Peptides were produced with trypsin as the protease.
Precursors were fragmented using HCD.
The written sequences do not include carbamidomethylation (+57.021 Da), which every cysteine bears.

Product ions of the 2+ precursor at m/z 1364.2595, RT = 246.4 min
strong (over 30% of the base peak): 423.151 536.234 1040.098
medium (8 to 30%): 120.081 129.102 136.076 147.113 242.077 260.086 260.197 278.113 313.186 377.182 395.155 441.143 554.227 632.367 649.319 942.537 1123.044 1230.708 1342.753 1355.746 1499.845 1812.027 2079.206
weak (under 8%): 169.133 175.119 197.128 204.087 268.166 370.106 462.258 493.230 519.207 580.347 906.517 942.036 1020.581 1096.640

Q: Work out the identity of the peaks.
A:
| m/z | ion |
|---|---|
| 423.15 | b3 |
| 536.23 | b4 |
| 1040.10 | y20(2+) |
| 649.32 | b5 |
| 1499.85 | y14 |
| 136.08 | Imm-Y |
| 1812.03 | y17 |
| 260.20 | y2 |
| 395.16 | a3 |
| 313.19 | internal-PSK |
| 129.10 | y1-H2O |
| 242.08 | b2-H2O |
| 260.09 | b2 |
| 1355.75 | prec-NH3(2+) |
| 1230.71 | y11 |
| 632.37 | y6 |
| 120.08 | Imm-F |
| 147.11 | y1 |
| 942.54 | y18(2+) isotope |
| 580.35 | internal-PVAPSK |
| 197.13 | internal-PV |
| 906.52 | y17(2+) |
| 1096.64 | y21(2+) |
| 942.04 | y18(2+) |
| 462.26 | y4 |
| 169.13 | internal-PV-CO |
| 268.17 | internal-PVA |
| 1020.58 | y9 |

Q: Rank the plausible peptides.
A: [Carbamyl]-SEYLLPVAPSKPTAPIFLQGLSDLK - high